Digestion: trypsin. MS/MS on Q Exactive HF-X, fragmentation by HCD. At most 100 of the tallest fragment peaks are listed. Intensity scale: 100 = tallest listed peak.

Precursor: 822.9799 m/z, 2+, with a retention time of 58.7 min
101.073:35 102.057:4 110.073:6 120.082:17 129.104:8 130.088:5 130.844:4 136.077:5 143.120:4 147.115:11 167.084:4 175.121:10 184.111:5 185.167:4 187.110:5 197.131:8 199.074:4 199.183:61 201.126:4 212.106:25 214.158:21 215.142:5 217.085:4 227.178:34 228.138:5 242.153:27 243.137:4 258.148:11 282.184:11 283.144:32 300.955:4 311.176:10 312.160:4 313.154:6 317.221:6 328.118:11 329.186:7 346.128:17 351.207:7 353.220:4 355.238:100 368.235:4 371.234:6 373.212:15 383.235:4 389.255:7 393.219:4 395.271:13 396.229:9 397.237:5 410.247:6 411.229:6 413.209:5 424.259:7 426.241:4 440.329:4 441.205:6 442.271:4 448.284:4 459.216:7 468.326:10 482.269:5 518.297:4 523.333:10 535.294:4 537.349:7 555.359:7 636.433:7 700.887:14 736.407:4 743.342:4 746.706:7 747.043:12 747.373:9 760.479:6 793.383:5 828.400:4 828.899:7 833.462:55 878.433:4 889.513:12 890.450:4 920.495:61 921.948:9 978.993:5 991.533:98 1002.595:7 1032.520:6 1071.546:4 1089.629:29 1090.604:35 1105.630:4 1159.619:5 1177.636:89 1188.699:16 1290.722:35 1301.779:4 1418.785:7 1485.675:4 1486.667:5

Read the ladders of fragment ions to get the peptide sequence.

At charge 2+, a precursor m/z of 822.9799 gives a neutral mass of 1643.945 Da.

y ions, from the C-terminus, starting at water plus a proton (19.018):
y1 175.121: +156.103 = R
y3 389.255: +214.134 = perhaps L/I + T (order unknown)
y4 518.297: +129.042 = E
y6 736.407: +218.110 = perhaps A + F (order unknown)
y7 833.462: +97.055 = P
y8 920.495: +87.033 = S
y9 991.533: +71.038 = A
y10 1090.604: +99.071 = V
y11 1177.636: +87.032 = S
y12 1290.722: +113.086 = L/I
y13 1418.785: +128.063 = Q
Spacing between the final y ion and MH+: 226.17 = maybe L/I + L/I

Beginning at a proton (1.007), read the b ions from the N-terminus:
b2 227.178: +226.171 = maybe L/I + L/I
b3 355.238: +128.060 = Q
b4 468.326: +113.088 = L/I
b5 555.359: +87.033 = S

So far the sequence reads (226.171 Da)QLSVASP(218.110 Da)E(214.134 Da)R, with masses in place of the unread parts. L stands for leucine or isoleucine, which have the same mass.

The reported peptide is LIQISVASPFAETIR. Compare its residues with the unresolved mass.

- LI: calculated 226.168, observed 226.171
- FA: calculated 218.106, observed 218.110
- TI: calculated 214.132, observed 214.134
Whole peptide: calculated 1643.925 Da, measured 1643.945.

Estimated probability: 0.99
Labelled peaks: y1 175.121; y3 389.255; y4 518.297; y6 736.407; y7 833.462; y8 920.495; y9 991.533; y10 1090.604; y11 1177.636; y12 1290.722; y13 1418.785; b2 227.178; b3 355.238; b4 468.326; b5 555.359; y11-H2O 1159.619; y13-H2O²⁺ 700.887; b5-H2O 537.349; a2 199.183; a4 440.329; int(SV) 187.110; int(TI-H2O) 197.131; int(IS) 201.126; int(IQ-CO) 214.158; int(TI) 215.142; int(IQ) 242.153; int(SVA) 258.148; int(QIS-H2O) 311.176; int(QIS) 329.186; int(ISVA) 371.234; int(IQIS) 442.271; immonium Q 101.073; immonium E 102.057; immonium F 120.082